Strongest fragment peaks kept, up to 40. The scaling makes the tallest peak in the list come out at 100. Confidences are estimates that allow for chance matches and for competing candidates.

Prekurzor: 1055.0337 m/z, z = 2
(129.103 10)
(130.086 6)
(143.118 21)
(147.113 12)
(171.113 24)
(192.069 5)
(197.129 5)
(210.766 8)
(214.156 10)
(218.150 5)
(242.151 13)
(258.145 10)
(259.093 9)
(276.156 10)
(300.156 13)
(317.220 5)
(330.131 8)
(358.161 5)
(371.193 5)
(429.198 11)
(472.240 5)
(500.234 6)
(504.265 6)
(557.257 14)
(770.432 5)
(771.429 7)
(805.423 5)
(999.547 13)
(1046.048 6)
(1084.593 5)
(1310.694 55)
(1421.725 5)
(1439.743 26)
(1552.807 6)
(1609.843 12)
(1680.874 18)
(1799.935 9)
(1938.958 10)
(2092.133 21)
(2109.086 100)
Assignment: unidentified
Neutral mass: 2108.053 Da

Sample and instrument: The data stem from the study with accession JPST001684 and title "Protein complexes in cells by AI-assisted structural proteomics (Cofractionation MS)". The sample was taken from Bacillus subtilis subsp. subtilis str. 168. Sample conditions: strain: 168. The protein sample was treated with trypsin for digestion. Spectra from Q Exactive.